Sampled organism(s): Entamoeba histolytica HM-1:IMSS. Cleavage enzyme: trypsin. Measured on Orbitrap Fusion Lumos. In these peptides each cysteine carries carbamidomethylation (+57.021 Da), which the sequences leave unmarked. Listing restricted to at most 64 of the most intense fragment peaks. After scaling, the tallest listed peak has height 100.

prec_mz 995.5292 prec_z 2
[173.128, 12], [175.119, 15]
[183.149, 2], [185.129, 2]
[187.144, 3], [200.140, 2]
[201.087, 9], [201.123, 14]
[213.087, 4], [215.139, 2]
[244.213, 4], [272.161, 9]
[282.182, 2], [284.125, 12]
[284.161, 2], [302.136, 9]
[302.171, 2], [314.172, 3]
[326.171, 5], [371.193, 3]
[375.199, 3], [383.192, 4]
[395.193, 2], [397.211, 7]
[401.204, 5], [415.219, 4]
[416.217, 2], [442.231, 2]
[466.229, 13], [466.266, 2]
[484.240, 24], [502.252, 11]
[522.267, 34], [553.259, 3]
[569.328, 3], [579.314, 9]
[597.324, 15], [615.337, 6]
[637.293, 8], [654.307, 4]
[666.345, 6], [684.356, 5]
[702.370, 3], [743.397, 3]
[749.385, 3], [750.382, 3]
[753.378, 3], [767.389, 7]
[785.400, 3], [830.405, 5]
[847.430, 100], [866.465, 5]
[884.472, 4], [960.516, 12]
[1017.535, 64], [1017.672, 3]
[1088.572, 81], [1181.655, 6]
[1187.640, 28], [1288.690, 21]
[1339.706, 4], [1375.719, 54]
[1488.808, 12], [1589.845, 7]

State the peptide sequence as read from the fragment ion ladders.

A precursor at m/z 995.5292 with charge 2+ means a neutral mass of 1989.044 Da.

The y series goes from the C-terminus, and its starting value is water plus a proton (19.018):
y1 175.119: +156.101 = R
y3 375.199: +200.080 = possibly A + E (order not shown)
y4 522.267: +147.068 = F
y5 637.293: +115.026 = D
y6 750.382: +113.089 = L/I
y7 847.430: +97.048 = P
y8 960.516: +113.086 = L/I
y9 1017.535: +57.019 = G
y10 1088.572: +71.037 = A
y11 1187.640: +99.068 = V
y12 1288.690: +101.050 = T
y13 1375.719: +87.029 = S
y14 1488.808: +113.089 = L/I
y15 1589.845: +101.037 = T
MH+ exceeds the last y ion by 400.21, corresponding to a gap of unknown composition

b ions in order from the N-terminus, measured from a proton (1.007):
b2 201.123: +200.116 = possibly L/I + S, or T + V (order not shown)
b3 272.161: +71.038 = A
b4 401.204: +129.043 = E
b5 502.252: +101.048 = T
b6 615.337: +113.085 = L/I
b7 702.370: +87.033 = S

Reading, N- to C-terminus: {200.116}AETLSTVAGLPLDF{200.080}R (unresolved stretches are given as masses). Mass does not tell L from I, so L stands for either.

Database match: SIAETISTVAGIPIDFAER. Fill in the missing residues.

200.116: SI, 200.116 by calculation
200.080: AE, 200.080 by calculation
Calculated mass 1989.042 Da; observed 1989.044 Da.

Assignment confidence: very high
Annotated peaks: {"847.430": "y7+", "1088.572": "y10+", "1017.535": "y9+", "1375.719": "y13+", "522.267": "y4+", "1187.640": "y11+", "484.240": "b5-H2O+", "1288.690": "y12+", "597.324": "b6-H2O+", "175.119": "y1+", "201.123": "b2+", "1488.808": "y14+", "284.125": "AET-H2O internal", "960.516": "y8+", "173.128": "a2+", "502.252": "b5+", "302.136": "AET internal", "201.087": "AE internal", "272.161": "b3+", "637.293": "y5+", "1589.845": "y15+", "615.337": "b6+", "684.356": "b7-H2O+", "326.171": "PID internal", "401.204": "b4+", "830.405": "y7-NH3+", "884.472": "b9-H2O+", "415.219": "IAET internal", "383.192": "b4-H2O+", "785.400": "b8-H2O+", "702.370": "b7+", "314.172": "IAE internal", "750.382": "y6+", "187.144": "TI-CO internal", "375.199": "y3+", "185.129": "IA internal", "284.161": "TIS-H2O internal", "215.139": "TI internal", "302.171": "TIS internal"}